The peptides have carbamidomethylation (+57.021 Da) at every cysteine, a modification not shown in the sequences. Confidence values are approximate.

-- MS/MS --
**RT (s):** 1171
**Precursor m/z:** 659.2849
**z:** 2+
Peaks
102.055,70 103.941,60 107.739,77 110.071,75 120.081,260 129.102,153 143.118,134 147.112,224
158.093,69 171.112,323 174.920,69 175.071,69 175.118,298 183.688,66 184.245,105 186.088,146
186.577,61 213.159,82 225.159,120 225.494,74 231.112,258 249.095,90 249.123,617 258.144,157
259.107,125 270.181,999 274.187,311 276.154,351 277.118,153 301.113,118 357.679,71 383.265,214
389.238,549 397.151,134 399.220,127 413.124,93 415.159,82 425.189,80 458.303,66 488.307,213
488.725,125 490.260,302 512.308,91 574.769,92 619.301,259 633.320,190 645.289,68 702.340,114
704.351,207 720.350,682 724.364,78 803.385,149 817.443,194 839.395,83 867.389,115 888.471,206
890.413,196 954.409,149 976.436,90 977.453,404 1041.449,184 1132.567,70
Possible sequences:
- EFSSM[Oxidation]TESEVR: 0.99
Calculated monoisotopic mass: 1316.5554 Da; Explained intensity: 40%; Cleavages seen: 8 of 10; Protein's organism: Aspergillus brasiliensis; Order taken from the database: E1-F2, S8-E9
Assigned peaks:
102.06  a1
120.08  immonium F
158.09  y1-17
175.12  y1
249.12  a2
259.11  b2-18
274.19  y2
277.12  b2
425.19  y7-18^2+
490.26  y4
619.30  y5
702.34  y6-18
720.35  y6
803.39  y7-64
867.39  y7
890.41  y8-64
954.41  y8
977.45  y9-64
1041.45  y9

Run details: The biological source of the sample is Aspergillus brasiliensis CBS 101740. Shotgun proteomics compared Aspergillus brasiliensis conidia exposed to a high-fluence pulsed-light treatment (xenon lamp) with untreated conidia, to assess molecular alterations such as oxidative damage. Four biological replicates per condition, label-free. Sample conditions: strain: CBS 101740; material: conidia; treatment: pulsed light; dose: 1.24 J/cm2. The protein sample was treated with trypsin for digestion. Instrument used: Q Exactive HF.